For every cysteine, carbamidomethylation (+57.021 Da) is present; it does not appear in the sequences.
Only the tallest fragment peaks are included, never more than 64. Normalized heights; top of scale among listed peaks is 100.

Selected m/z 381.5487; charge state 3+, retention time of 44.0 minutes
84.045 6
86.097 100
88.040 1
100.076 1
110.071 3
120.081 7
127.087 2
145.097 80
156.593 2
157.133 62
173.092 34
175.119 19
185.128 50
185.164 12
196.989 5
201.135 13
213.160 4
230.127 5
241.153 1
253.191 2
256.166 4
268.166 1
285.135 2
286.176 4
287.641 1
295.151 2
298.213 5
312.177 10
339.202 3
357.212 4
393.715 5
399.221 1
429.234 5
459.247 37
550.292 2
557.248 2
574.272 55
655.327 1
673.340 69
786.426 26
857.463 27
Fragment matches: 175.12 y1; 312.18 y2; 156.59 y2 2+; 459.25 y3; 230.13 y3 2+; 574.27 y4; 287.64 y4 2+; 673.34 y5; 786.43 y6; 393.72 y6 2+; 857.46 y7; 429.23 y7 2+; 173.09 b2; 286.18 b3; 357.21 b4; 295.15 y2-NH3; 557.25 y4-NH3; 655.33 y5-H2O; 268.17 b3-H2O; 339.20 b4-H2O; 145.10 a2; 157.13 internal AI-CO; 185.13 internal AI; 185.16 internal LV-CO; 213.16 internal LV; 256.17 internal AIA; 285.14 internal FH; 298.21 internal IAL; 399.22 internal ALVD; 86.10 imm(L/I); 88.04 imm(D); 110.07 imm(H); 120.08 imm(F)
Candidate peptides:
#1 TAIALVDFHR (0.99)
Residues the ladder does not order: T1-A2

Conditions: The sample is from Sordaria macrospora. The sample: strain: R19027 (wild type); genotype: wild type; genome: PRJNA391581; material: mycelium; time: 7 days; medium: BMM liquid medium; method: trypsin digestion, pH 8. The proteins were cleaved with trypsin.